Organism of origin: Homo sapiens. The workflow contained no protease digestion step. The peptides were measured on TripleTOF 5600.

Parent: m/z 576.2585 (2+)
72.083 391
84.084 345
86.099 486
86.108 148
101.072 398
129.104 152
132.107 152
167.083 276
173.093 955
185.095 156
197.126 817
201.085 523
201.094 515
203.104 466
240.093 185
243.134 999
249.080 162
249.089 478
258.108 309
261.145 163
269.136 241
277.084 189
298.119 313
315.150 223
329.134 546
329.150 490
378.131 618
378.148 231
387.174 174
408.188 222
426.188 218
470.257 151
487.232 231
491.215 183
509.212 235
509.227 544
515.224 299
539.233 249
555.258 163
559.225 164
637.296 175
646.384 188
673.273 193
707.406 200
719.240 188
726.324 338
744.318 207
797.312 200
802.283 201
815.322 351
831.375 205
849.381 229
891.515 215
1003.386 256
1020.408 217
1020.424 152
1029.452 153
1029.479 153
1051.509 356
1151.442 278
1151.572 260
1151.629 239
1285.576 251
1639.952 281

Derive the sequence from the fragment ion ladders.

The 2+ precursor ion, m/z 576.2585, has neutral mass 1150.502 Da.

Starting from water plus a proton (19.018), the y series reads from the C-terminus:
y2 261.145: +242.127 = perhaps E + L/I, or K + N (order unknown)
y3 408.188: +147.043 = M(+15.99)
y4 509.227: +101.039 = T
y5 637.296: +128.069 = Q
What is left from the last y ion to MH+: 514.21 = residues not identified by this step

For the b series, read from the N-terminus and start from a proton (1.007):
b2 201.085: +200.078 = perhaps A + E, or C + P (order unknown)
b3 329.150: +128.065 = Q
b4 515.224: +186.074 = W
b6 744.318: +229.094 = perhaps Q + T (order unknown)
b8 1020.408: +276.090 = perhaps E + M(+15.99) (order unknown)
Last b ion to whole peptide (MH+, less water): 113.09 = L/I

From b 1020.408, y 261.145 and the neutral mass: 129.04 = E

So far the sequence reads [gap 200.078]QWQTM[+15.9949]EL, with masses in place of the unread parts. L stands for leucine or isoleucine, which have the same mass.

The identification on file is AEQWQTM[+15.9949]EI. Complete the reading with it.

The gap of 200.078 is AE, calculated 200.080.
Whole peptide: calculated 1150.496 Da, measured 1150.502.

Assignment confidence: near certain, 99%
What each peak is: 86.099 -> immonium L/I, 101.072 -> immonium Q, 173.093 -> a(2), 201.085 -> b(2), 243.134 -> y(2)-H2O, 261.145 -> y(2), 329.150 -> b(3), 378.131 -> int. TM[+15.9949]E, 408.188 -> y(3), 487.232 -> a(4), 491.215 -> y(4)-H2O, 509.227 -> y(4), 515.224 -> b(4), 637.296 -> y(5), 726.324 -> b(6)-H2O, 744.318 -> b(6), 1003.386 -> b(8)-NH3, 1020.408 -> b(8)